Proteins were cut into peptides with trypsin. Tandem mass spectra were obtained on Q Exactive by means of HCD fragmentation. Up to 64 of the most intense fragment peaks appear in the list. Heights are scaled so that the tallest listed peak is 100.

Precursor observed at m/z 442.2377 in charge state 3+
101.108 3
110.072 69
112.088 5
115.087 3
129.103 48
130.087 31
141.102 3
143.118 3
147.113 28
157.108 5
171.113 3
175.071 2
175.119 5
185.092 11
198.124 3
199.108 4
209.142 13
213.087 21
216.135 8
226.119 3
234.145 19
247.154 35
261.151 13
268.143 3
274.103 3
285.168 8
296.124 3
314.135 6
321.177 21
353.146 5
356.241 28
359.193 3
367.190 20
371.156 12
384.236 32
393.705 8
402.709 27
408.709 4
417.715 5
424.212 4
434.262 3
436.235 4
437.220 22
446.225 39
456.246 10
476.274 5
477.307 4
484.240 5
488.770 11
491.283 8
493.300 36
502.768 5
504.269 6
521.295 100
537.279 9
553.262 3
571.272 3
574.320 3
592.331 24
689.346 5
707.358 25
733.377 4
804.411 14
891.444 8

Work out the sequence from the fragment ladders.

The precursor sits at m/z 442.2377 with charge 3+, so the neutral mass is 1323.691 Da.

y ladder, starting at 19.018 for water plus a proton, read from the C-terminus:
y1 147.113: +128.095 = K
y2 234.145: +87.032 = S
y3 321.177: +87.032 = S
y4 434.262: +113.085 = L/I
y5 491.283: +57.021 = G
y6 592.331: +101.048 = T
y7 707.358: +115.027 = D
y8 804.411: +97.053 = P
Difference between MH+ and the last y ion: 520.29 = an open gap

b ladder from the N-terminus, baseline proton = 1.007:
b2 285.168: +284.161 = a mass that would fit Q + R
b3 384.236: +99.068 = V
b4 521.295: +137.059 = H
b6 733.377: +212.082 = a mass that would fit D + P
b8 891.444: +158.067 = a mass that would fit A + S, or G + T

Putting the steps together: [284.161]VHPDTGLSSK. This is not a full sequence. L stands for leucine or isoleucine, which have the same mass.

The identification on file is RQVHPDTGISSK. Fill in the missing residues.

- RQ: calculated 284.160, observed 284.161
Whole peptide: calculated 1323.690 Da, measured 1323.691.

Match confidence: 0.99
Peak annotations:
- 521.295: b4
- 110.072: imm H
- 129.103: y1-H2O
- 446.225: b8 2+
- 493.300: a4
- 384.236: b3
- 130.087: y1-NH3
- 356.241: a3
- 147.113: y1
- 402.709: y8 2+
- 707.358: y7
- 592.331: y6
- 437.220: b8-H2O 2+
- 321.177: y3
- 213.087: internal-PD
- 367.190: b6 2+
- 234.145: y2
- 804.411: y8
- 261.151: b4 2+
- 371.156: internal-PDTG
- 185.092: internal-PD-CO
- 537.279: b10-H2O 2+
- 393.705: y8-H2O 2+
- 491.283: y5
- 891.444: b8
- 285.168: b2
- 216.135: y2-H2O
- 504.269: b4-NH3
- 314.135: internal-PDT
- 502.768: b9 2+
- 112.088: imm R-NH3
- 417.715: b7 2+
- 689.346: y7-H2O
- 484.240: internal-PDTGI
- 408.709: b7-H2O 2+
- 436.235: precursor-H2O 3+
- 733.377: b6
- 434.262: y4
- 268.143: b2-NH3
- 359.193: internal-TGIS
- 574.320: y6-H2O
- 101.108: imm K
- 274.103: internal-DTG
- 571.272: internal-PDTGIS
- 296.124: internal-PDT-H2O
- 143.118: internal-GI-CO
- 171.113: internal-GI
- 175.071: internal-SS